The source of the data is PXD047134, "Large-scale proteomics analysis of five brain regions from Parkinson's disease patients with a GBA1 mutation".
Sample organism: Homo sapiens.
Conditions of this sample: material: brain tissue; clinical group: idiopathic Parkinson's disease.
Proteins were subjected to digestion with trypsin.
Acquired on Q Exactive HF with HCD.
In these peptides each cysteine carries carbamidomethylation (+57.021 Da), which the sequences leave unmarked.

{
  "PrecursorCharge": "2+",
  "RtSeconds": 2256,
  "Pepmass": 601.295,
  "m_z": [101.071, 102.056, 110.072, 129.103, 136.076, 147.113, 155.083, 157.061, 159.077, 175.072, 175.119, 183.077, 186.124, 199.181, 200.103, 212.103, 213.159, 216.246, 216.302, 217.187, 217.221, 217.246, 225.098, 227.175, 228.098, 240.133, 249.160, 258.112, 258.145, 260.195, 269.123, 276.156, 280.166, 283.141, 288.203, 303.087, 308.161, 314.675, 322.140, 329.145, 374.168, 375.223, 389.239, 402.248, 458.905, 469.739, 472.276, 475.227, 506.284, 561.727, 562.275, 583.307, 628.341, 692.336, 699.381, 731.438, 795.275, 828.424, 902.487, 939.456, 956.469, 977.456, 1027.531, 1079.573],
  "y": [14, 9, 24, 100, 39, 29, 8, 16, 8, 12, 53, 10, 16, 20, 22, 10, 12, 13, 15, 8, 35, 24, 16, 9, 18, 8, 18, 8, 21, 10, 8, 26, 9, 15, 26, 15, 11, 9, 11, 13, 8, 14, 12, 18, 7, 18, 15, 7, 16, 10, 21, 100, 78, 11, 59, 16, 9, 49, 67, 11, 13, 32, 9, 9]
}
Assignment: SSAQEAPELNR, very strong
Modified residues: none | Molecular formula: C48H80N16O20 | Matched intensity: 28% | Bonds covered: 6 of 10 | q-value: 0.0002 | Organism: Homo sapiens | Order taken from the database: A3-Q4, P7-E8, L9-N10
Ions assigned: Imm-Q at 101.071, Imm-E at 102.056, b2-H2O at 157.061, b2 at 175.072, y1 at 175.119, b3-H2O at 228.098, y5(2+) at 314.675, int. AQE at 329.145, b4 at 374.168, y3 at 402.248, y8-H2O(2+) at 469.739, y5 at 628.341, y6 at 699.381, y7 at 828.424, y8-NH3 at 939.456